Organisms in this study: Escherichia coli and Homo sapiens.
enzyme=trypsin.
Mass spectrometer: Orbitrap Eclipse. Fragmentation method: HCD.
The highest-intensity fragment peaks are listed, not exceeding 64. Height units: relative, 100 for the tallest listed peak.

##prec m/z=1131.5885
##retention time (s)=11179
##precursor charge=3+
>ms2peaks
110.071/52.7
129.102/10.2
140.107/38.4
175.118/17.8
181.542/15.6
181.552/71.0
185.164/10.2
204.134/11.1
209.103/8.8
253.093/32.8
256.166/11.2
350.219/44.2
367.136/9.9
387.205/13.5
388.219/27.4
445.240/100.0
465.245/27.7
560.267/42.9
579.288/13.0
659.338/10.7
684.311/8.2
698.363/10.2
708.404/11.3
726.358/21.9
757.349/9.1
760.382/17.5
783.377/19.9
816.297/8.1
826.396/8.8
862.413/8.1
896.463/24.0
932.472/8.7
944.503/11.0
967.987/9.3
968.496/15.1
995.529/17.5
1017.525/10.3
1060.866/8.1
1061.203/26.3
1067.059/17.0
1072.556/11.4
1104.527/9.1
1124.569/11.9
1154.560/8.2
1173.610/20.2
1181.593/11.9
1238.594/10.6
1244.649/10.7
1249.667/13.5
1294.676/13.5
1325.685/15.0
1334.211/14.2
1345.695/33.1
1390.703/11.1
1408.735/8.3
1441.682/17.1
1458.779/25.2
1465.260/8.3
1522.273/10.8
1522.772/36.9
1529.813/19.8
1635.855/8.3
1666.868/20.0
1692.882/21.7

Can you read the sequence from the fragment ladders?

A neutral mass of 3391.744 Da follows from the precursor at m/z 1131.5885 with charge 3+.

y series, read from the C-terminus, beginning at water plus a proton (19.018):
y2 204.134: +185.116 = possibly G + K
y4 388.219: +184.085 = possibly P + S
y5 445.240: +57.021 = G
y6 560.267: +115.027 = D
y7 659.338: +99.071 = V
y8 760.382: +101.044 = T
y 944.503: +184.121 = possibly A + L/I
y 1072.556: +128.053 = Q
y 1173.610: +101.054 = T
y 1244.649: +71.039 = A
y 1345.695: +101.046 = T
y 1458.779: +113.084 = L/I
y 1529.813: +71.034 = A
y 1666.868: +137.055 = H
The gap from the last y ion to the whole peptide (MH+) is 1725.88, which corresponds to a gap (residues unknown)

Starting from a proton (1.007), the b series reads from the N-terminus:
b 350.219: +349.212 = a gap (residues unknown)
b 465.245: +115.026 = D
b 579.288: +114.043 = N
b 726.358: +147.070 = F
b 783.377: +57.019 = G
b 896.463: +113.086 = L/I
b 995.529: +99.066 = V
b 1124.569: +129.040 = E
b 1181.593: +57.024 = G
b 1294.676: +113.083 = L/I

Given the precursor mass, the b ion at 1294.676 and the y ion at 1666.868 break bonds that are 432.21 apart: a gap (residues unknown)

So far the sequence reads [349.212 Da]DNFGLVEGL[432.21 Da]HALTATQ[184.121 Da]TVDG[184.085 Da][185.116 Da], with masses in place of the unread parts. L stands for leucine or isoleucine, which have the same mass.

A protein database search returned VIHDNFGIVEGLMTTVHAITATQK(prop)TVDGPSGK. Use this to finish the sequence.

349.212 = VIH (calculated 349.211)
432.21 = MTTV (calculated 432.204)
184.121 = K(prop) (calculated 184.121)
184.085 = PS (calculated 184.085)
185.116 = GK (calculated 185.116)
Total: 3391.745 Da calculated, 3391.744 Da from the precursor.

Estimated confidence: 0.90
Peak labels: y5 445.240; Imm-H 110.071; b3 350.219; y6 560.267; y29 2+ iso1 1522.772; y13 1345.695; HD internal 253.093; b4 465.245; y4 388.219; y30 3+ iso1 1061.203; y14 1458.779; b8 896.463; b6 726.358; y11 1173.610; y16 1666.868; b7 783.377; y15 1529.813; b9 995.529; y8 760.382; b18 2+ iso1 968.496; y26-NH3 2+ 1325.685; y26 2+ 1334.211; b12 1294.676; b5 579.288; b11 1181.593; b10 1124.569; y10 1072.556; y2 204.134; y9 944.503; y29 2+ 1522.273; y7 659.338; y12 1244.649; a2 185.164; y1-H2O 129.102; a6 698.363; HDN internal 367.136; b18 2+ 967.987; HA internal 209.103; b17 2+ 932.472; b26-NH3 2+ 1408.735; y30 3+ 1060.866